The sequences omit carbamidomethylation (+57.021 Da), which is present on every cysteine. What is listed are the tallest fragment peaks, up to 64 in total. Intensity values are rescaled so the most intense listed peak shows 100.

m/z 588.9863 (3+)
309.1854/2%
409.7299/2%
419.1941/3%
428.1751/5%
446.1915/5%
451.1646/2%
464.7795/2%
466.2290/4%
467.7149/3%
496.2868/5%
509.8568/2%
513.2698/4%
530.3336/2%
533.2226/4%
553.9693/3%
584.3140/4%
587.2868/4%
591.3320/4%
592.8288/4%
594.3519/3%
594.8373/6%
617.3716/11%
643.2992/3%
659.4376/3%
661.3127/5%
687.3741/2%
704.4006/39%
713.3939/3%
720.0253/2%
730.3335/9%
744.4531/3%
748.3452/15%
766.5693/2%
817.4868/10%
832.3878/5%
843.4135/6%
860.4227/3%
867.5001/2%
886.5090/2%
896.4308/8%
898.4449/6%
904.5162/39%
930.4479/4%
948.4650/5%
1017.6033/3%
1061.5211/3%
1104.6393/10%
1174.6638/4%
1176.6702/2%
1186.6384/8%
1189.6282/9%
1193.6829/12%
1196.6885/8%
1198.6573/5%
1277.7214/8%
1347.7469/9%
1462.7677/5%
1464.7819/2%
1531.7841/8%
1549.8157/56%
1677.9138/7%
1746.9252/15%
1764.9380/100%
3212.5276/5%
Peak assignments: 530.3336 y4, 617.3716 y5, 309.1854 y5(2+), 704.4006 y6, 817.4868 y7, 904.5162 y8, 1017.6033 y9, 1104.6393 y10, 1347.7469 y13, 1462.7677 y14, 1549.8157 y15, 1677.9138 y16, 661.3127 b7, 748.3452 b8, 948.4650 b10, 687.3741 y6-NH3, 886.5090 y8-H2O, 1531.7841 y15-H2O, 643.2992 b7-H2O, 730.3335 b8-H2O, 843.4135 b9-H2O, 930.4479 b10-H2O, 466.2290 b10-NH3(2+), 1764.9380 parent
Suggested sequence: SKSDATASISLSSNLKR (0.99)
Modified residues: none; Elemental formula: C72H129N23O28; Calculated monoisotopic mass: 1763.9377 Da; Precursor error: -0.4 ppm; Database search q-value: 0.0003; From protein: Phosphatidylinositol 4-kinase beta (Pi4kb, Q8BKC8); Position in protein: 275-291; Order taken from the database: A5-A7, N14-R17

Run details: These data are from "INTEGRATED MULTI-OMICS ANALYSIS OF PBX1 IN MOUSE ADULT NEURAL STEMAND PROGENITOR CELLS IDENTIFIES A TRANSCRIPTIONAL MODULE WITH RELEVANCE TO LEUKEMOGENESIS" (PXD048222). Sample: Mus musculus. Protease: trypsin. MS used: timsTOF Pro 2. Processing: isotope clusters collapsed and converted to charge 1; other peaks left as measured.